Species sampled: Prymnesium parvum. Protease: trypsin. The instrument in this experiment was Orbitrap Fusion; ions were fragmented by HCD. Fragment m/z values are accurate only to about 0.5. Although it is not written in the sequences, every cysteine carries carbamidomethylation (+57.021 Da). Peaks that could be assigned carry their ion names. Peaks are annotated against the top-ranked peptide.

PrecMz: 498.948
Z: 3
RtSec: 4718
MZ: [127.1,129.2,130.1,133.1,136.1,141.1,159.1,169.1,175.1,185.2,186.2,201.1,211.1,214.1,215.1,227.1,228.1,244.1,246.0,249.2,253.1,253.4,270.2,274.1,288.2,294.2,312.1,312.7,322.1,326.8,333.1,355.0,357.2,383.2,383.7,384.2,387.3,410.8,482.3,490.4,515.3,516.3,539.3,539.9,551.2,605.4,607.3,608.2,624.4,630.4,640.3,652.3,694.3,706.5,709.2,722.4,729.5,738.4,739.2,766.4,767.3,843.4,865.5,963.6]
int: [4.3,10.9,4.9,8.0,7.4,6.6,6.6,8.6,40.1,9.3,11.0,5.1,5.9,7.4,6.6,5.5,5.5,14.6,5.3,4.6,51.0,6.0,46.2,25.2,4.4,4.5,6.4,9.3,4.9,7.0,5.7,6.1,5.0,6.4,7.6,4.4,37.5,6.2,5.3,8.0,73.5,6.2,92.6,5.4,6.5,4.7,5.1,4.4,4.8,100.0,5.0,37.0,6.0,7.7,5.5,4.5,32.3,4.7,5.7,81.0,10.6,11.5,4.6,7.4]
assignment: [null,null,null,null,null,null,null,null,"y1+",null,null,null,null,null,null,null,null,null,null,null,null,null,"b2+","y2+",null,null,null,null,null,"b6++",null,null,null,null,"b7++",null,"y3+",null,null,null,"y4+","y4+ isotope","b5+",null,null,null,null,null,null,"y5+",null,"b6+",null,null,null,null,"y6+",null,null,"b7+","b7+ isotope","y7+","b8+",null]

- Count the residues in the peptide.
  It has 13 residues.

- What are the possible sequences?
  IRPGDLNVDQLVR (confident, 99%)

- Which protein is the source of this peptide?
  MPN domain-containing protein (AB1Y20_014962, A0AB34JZB1), residues 139 to 151.

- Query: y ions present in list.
  y1, y2, y3, y4, y5, y6 and y7.